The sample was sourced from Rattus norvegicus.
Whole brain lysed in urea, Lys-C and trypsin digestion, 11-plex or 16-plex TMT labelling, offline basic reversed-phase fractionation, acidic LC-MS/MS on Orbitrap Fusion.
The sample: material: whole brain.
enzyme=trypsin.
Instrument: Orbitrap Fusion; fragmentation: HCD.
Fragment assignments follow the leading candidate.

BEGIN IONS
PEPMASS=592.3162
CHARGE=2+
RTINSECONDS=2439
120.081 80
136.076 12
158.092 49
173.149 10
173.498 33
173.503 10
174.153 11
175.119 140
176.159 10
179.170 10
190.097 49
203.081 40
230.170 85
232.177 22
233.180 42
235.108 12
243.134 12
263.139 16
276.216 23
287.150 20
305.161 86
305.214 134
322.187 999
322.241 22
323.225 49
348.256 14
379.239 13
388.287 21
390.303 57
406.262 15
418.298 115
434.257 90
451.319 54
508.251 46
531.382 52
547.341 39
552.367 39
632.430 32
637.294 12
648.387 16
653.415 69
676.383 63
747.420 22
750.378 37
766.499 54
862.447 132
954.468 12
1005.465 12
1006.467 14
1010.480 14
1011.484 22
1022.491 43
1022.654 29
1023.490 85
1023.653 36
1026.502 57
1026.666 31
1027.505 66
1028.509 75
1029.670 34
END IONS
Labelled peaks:
175.119	y1
322.187	y2
508.251	y4
637.294	y5
750.378	y6
434.257	b1
547.341	b2
676.383	b3
747.420	b4
862.447	b5
158.092	y1-NH3
305.161	y2-NH3
406.262	a1
648.387	a3
243.134	int. LE
120.081	F immonium
305.214	intact tag
Peptide matches:
1. (+304.21)-ELEADFR 0.98
Mods: a TMTpro tag on the N-terminus | Chemical formula: C46[13C]7H83N11[15N]2O17 | Precursor mass error: -2.3 ppm | Backbone bonds with an ion: 6 of 6 | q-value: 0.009 | Source protein: Conserved oligomeric Golgi complex subunit 4 (Cog4, A6IZ72) | Position in protein: 484-490 | Protein's organism: Rattus norvegicus | Observed mass: 1182.618 Da | Stretches of unproven order: none